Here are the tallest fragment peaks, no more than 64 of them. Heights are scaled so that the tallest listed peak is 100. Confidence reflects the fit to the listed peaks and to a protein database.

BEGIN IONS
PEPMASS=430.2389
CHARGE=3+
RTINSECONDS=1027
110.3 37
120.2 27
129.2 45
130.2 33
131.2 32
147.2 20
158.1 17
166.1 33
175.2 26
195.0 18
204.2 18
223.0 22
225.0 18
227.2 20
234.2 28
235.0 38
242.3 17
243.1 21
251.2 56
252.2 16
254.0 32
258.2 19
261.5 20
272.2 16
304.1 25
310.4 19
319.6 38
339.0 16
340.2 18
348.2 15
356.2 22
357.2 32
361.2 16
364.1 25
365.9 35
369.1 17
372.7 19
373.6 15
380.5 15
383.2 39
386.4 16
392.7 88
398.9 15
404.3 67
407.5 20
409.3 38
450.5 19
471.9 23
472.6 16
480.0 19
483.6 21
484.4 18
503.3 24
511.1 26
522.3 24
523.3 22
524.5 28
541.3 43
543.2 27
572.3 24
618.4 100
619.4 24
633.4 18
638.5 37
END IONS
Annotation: 147.2 y1; 204.2 y2; 404.3 y4; 541.3 y5; 638.5 y6; 319.6 y6++; 392.7 y11+++; 251.2 b2; 409.3 b4; 522.3 b5; 129.2 y1-H2O; 633.4 b6-H2O; 110.3 imm. H
Interpretation: IHGTLEPHSIGK
Conf.: 99%
Calculated mass: 1287.6935 Da | Precursor error: +1.0 ppm | Share of listed intensity explained: 30% | Bond coverage: 9 of 11 | Residues the ladder does not order: G3-T4, S9-I10

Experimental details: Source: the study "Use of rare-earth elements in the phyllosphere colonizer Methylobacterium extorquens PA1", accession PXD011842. Derived from Methylorubrum extorquens PA1. Sample details: strain: PA1; material: bacterial cells. Proteins were subjected to digestion with trypsin. Instrument and fragmentation method: Orbitrap Fusion, HCD. The fragment scans are low resolution (about ±0.5 m/z).